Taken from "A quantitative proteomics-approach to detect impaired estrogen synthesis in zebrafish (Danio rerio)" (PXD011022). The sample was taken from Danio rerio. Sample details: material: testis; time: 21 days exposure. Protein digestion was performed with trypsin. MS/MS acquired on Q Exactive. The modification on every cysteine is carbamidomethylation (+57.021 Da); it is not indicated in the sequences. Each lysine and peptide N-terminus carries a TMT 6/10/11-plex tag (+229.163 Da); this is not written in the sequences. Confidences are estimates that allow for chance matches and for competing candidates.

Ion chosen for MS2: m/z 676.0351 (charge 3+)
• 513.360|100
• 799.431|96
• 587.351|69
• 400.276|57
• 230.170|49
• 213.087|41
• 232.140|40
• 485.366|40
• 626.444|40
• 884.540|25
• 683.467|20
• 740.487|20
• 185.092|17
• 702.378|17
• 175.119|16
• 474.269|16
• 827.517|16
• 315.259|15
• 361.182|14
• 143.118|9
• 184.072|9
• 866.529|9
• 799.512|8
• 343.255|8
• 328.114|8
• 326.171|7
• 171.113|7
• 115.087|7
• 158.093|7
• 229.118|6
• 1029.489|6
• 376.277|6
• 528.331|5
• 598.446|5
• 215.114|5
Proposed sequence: IGIIGGSGLDDPDILEGR
Match probability: 99%
Mods: only the fixed ones
Monoisotopic mass: 2025.0945 Da
Error: -5.5 ppm
Matched intensity: 96%
Cleavages seen: 16 of 17
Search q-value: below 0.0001
Protein: S-methyl-5'-thioadenosine phosphorylase (mtap, Q7ZV22)
Protein positions: 9-26
Species: Danio rerio
Measured neutral mass: 2025.083 Da
Peak annotations:
- 175.12: y1
- 232.14: y2
- 361.18: y3
- 474.27: y4
- 587.35: y5
- 702.38: y6
- 799.43: y7
- 1029.49: y9
- 343.26: b1
- 400.28: b2
- 513.36: b3
- 626.44: b4
- 683.47: b5
- 740.49: b6
- 827.52: b7
- 884.54: b8
- 158.09: y1-NH3
- 215.11: y2-NH3
- 866.53: b8-H2O
- 315.26: a1
- 485.37: a3
- 598.45: a4
- 143.12: internal-GI-CO
- 171.11: internal-GI
- 185.09: internal-DP-CO
- 213.09: internal-DP
- 229.12: internal-LD
- 326.17: internal-PDI
- 328.11: internal-DDP
- 230.17: cleaved tag